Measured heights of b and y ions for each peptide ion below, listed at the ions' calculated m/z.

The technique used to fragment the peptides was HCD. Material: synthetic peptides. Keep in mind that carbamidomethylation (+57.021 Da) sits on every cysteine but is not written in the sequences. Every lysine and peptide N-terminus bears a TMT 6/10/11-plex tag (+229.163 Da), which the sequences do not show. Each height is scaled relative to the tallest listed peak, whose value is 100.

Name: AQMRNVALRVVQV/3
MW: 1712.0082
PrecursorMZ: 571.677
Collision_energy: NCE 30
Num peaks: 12
118.09 40 y1+
246.14 30 y2+
301.21 20 b1+
358.71 100 b4++
415.73 35 b5++
429.27 35 b2+
500.78 40 b7++
560.31 20 b3+
713.47 25 y6+
784.50 35 y7+
883.57 35 y8+
997.62 45 y9+

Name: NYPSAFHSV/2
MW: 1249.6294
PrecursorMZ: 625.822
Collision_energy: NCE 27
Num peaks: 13
205.12 4 y2+
324.16 9 y6++
342.18 39 y3+
344.21 4 b1+
489.25 6 y4+
507.28 10 b2+
523.77 100 b7++
567.28 90 b8++
691.36 3 b4+
744.37 5 y7+
762.40 29 b5+
909.47 94 b6+
1046.53 3 b7+

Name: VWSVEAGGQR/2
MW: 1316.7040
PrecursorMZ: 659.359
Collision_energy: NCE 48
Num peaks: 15
175.12 90 y1+
303.18 8 y2+
329.24 100 b1+
360.20 10 y3+
417.22 13 y4+
488.26 42 y5+
515.32 29 b2+
602.35 44 b3+
617.30 7 y6+
701.42 13 b4+
716.37 4 y7+
803.40 9 y8+
830.46 13 b5+
901.50 2 b6+
989.48 8 y9+

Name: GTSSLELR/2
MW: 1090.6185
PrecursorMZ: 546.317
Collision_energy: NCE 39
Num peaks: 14
175.12 100 y1+
287.19 8 b1+
288.20 56 y2+
388.24 6 b2+
417.25 4 y3+
475.27 11 b3+
530.33 3 y4+
562.30 46 b4+
617.36 4 y5+
675.39 40 b5+
704.39 5 y6+
804.43 78 b6+
805.44 26 y7+
917.51 15 b7+

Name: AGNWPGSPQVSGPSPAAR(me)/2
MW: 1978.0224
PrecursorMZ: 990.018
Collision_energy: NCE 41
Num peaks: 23
189.13 37 y1+
260.17 3 y2+
301.21 25 b1+
331.21 1 y3+
358.23 28 b2+
428.26 11 y4+
472.27 100 b3+
612.35 8 y6+
658.35 37 b4+
661.35 1 y14++
669.37 8 y7+
756.40 15 y8+
812.43 8 b6+
855.47 8 y9+
899.46 14 b7+
983.53 2 y10+
1080.58 13 y11+
1124.57 5 b9+
1167.61 2 y12+
1223.64 2 b10+
1224.63 8 y13+
1321.69 23 y14+
1507.77 1 y15+